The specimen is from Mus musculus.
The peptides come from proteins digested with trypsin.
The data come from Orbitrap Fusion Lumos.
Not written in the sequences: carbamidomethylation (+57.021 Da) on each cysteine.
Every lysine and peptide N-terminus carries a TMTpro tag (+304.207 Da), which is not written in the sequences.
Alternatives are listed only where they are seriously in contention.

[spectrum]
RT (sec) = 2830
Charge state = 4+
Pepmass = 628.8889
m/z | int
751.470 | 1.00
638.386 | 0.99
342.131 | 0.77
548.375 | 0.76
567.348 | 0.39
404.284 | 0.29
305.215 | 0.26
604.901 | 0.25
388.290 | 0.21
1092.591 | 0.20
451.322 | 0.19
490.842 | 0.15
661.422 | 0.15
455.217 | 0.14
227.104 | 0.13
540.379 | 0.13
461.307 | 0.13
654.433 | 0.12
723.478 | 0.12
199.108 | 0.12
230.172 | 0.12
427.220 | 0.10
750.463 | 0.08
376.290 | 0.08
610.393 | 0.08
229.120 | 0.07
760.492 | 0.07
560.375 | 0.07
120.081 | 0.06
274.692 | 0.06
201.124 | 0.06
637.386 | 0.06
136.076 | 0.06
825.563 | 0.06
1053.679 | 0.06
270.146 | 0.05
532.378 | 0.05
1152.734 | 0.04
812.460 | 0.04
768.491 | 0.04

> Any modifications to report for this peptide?
Modifications to report: none.

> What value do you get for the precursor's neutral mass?
M = (m/z − 1.00728) × 4 = 2511.526 Da.

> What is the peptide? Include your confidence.
VYALPEDLVEVKPK
Match confidence: 0.99

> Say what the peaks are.
136.076 is imm(Y), 199.108 is int PE-CO, 201.124 is int DL-CO, 227.104 is int PE, 229.120 is int DL, 274.692 is y2++, 305.215 is intact tag, 342.131 is int PED, 376.290 is a1, 404.284 is b1, 451.322 is y1, 455.217 is int LPED, 490.842 is y3++, 532.378 is int VK, 540.379 is y4++, 548.375 is y2, 567.348 is b2, 604.901 is y5++, 610.393 is a3, 638.386 is b3, 654.433 is y6++, 661.422 is int EVK, 723.478 is a4, 751.470 is b4, 760.492 is int VEVK, 768.491 is y8++, 1092.591 is b7

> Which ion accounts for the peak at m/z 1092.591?
m/z 1092.591, ion b7, the first 7 residues (VYALPED), charge 1+.

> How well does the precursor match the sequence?
Theoretical m/z = 628.8856, thus error = +5.2 ppm.

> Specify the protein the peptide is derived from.
Plastin-3 (Pls3, Q99K51), residues 600 to 613.

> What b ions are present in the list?
b1, b2, b3, b4 and b7.